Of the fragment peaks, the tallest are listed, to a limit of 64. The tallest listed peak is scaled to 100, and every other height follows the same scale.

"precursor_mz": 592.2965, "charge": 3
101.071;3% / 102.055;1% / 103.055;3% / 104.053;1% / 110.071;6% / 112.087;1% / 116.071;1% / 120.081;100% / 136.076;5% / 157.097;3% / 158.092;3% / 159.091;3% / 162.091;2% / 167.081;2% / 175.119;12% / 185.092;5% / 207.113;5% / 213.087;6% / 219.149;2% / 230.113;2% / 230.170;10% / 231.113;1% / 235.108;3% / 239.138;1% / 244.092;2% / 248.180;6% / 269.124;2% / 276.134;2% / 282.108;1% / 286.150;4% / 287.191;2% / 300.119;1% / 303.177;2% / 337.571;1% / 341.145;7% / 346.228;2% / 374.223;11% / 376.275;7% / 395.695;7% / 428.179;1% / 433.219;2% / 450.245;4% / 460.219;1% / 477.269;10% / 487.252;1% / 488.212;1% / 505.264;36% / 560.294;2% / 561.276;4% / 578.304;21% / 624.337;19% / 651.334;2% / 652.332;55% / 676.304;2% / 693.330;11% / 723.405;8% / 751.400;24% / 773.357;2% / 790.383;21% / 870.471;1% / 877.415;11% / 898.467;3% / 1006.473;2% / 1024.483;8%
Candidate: (tmt)-GSMFVFSPDQFQR (prob. 0.99)
Mass error: -1.9 ppm
Intensity explained: 91%
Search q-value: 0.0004
From protein: Protein-L-histidine N-pros-methyltransferase (Mettl9, Q9EPL4)
Assignments:
101.071;3% Imm-Q / 102.055;1% ? / 103.055;3% ? / 104.053;1% Imm-M / 110.071;6% ? / 112.087;1% Imm-R-NH3 / 116.071;1% ? / 120.081;100% Imm-F / 136.076;5% ? / 157.097;3% int. SP-CO / 158.092;3% y1-NH3 / 159.091;3% ? / 162.091;2% ? / 167.081;2% int. SP-H2O / 175.119;12% y1 / 185.092;5% int. SP / 207.113;5% int. FS-CO / 213.087;6% int. PD / 219.149;2% ? / 230.113;2% ? / 230.170;10% tag ion / 231.113;1% ? / 235.108;3% int. FS / 239.138;1% ? / 244.092;2% int. DQ / 248.180;6% ? / 269.124;2% ? / 276.134;2% int. QF / 282.108;1% int. SPD-H2O / 286.150;4% y2-NH3 / 287.191;2% b1 / 300.119;1% int. SPD / 303.177;2% y2 / 337.571;1% ? / 341.145;7% int. PDQ / 346.228;2% a2 / 374.223;11% b2 / 376.275;7% ? / 395.695;7% y6^2 / 428.179;1% int. SPDQ / 433.219;2% y3-NH3 / 450.245;4% y3 / 460.219;1% ? / 477.269;10% a3 / 487.252;1% b3-H2O / 488.212;1% int. PDQF / 505.264;36% b3 / 560.294;2% y4-H2O / 561.276;4% y4-NH3 / 578.304;21% y4 / 624.337;19% a4 / 651.334;2% ? / 652.332;55% b4 / 676.304;2% y5-NH3 / 693.330;11% y5 / 723.405;8% a5 / 751.400;24% b5 / 773.357;2% y6-NH3 / 790.383;21% y6 / 870.471;1% a6 / 877.415;11% y7 / 898.467;3% b6 / 1006.473;2% y8-H2O / 1024.483;8% y8

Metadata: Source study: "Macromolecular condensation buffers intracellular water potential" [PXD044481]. The biological source of the sample is Mus musculus. Recorded for this sample: material: primary lung fibroblasts; tmt channels: control, hypoosmotic, hyperosmotic, low temperature, high temperature (duplicates) mixed in one run. For digestion, trypsin was used. MS instrument: Q Exactive | fragmentation: HCD.